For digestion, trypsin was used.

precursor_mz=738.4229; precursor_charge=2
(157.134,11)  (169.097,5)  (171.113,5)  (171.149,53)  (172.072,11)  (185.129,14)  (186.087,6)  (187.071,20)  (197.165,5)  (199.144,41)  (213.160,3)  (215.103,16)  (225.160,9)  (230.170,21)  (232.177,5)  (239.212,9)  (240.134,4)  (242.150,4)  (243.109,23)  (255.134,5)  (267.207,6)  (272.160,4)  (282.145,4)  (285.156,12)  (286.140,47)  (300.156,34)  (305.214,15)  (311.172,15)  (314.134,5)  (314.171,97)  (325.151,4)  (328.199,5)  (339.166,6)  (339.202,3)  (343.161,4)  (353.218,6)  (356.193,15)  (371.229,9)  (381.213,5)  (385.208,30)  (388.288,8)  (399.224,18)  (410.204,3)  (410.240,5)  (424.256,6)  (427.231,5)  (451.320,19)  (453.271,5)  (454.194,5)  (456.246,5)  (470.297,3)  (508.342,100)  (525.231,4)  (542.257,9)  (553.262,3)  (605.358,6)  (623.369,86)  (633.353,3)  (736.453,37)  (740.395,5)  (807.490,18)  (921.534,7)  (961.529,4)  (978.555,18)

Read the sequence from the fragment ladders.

The precursor appears at m/z 738.4229 with charge 2+; its neutral mass is 1474.831 Da.

Starting from water plus a proton (19.018), the y series reads from the C-terminus:
y1 451.320: +432.302 = K(+304.21)
y2 508.342: +57.022 = G
y3 623.369: +115.027 = D
y4 736.453: +113.084 = L/I
y5 807.490: +71.037 = A
y6 921.534: +114.044 = N
y7 978.555: +57.021 = G
What is left from the last y ion to MH+: 497.28 = a stretch of undetermined residues

b ions in order from the N-terminus, measured from a proton (1.007):
b2 199.144: +198.137 = maybe V + V
b3 314.171: +115.027 = D
b4 385.208: +71.037 = A
b ion 740.395: +355.187 = a stretch of undetermined residues

Given the precursor mass, the b ion at 385.208 and the y ion at 978.555 break bonds that are 113.08 apart: L/I

Sequence with mass gaps: [gap 198.137]DALGNALDGK[+304.2071]. Read L as L or I.

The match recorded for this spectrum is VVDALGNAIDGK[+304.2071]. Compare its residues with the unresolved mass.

198.137 Da is VV, whose residues add up to 198.137.
The whole peptide comes to 1474.832 Da, against 1474.831 measured.

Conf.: secure
Annotated peaks: 508.342 -> y2 | 314.171 -> b3 | 623.369 -> y3 | 171.149 -> a2 | 286.140 -> int(VDA) | 199.144 -> b2 | 736.453 -> y4 | 300.156 -> int(DAL) | 385.208 -> b4 | 243.109 -> int(GNA) | 187.071 -> int(DA) | 451.320 -> y1 | 399.224 -> int(VDAL) | 978.555 -> y7 | 807.490 -> y5 | 215.103 -> int(VD) | 356.193 -> int(ALGN) | 305.214 -> cleaved tag | 185.129 -> int(AL) | 285.156 -> int(LGN) | 157.134 -> int(AL-CO) | 172.072 -> int(GN) | 921.534 -> y6 | 605.358 -> y3-H2O | 186.087 -> int(NA) | 171.113 -> int(LG) | 740.395 -> b8 | 961.529 -> y7-NH3 | 242.150 -> int(ALG)